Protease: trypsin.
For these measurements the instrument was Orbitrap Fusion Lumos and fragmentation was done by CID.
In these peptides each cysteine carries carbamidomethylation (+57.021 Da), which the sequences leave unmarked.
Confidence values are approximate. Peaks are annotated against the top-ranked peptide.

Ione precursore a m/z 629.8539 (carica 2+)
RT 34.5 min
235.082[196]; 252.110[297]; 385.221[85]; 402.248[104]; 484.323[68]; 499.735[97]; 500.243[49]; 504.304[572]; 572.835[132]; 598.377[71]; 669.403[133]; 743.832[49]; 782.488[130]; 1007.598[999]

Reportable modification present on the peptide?
No reportable modification.

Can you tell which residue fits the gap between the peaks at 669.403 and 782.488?
The gap equals 113.085 and corresponds to leucine or isoleucine (L/I), which has a residue mass of 113.084.

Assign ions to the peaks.
484.323: y4
669.403: y6
782.488: y7
1007.598: y9
504.304: y9^2
572.835: y10^2
252.110: b2
235.082: b2-NH3

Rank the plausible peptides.
NHPQLANPLVR (prob. 99%)

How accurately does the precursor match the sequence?
Calculated m/z 629.8544 implies an error of -0.8 ppm.

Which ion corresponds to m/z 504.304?
The signal at m/z 504.304 is annotated y9^2: the last 9 residues (PQLANPLVR), charge 2+.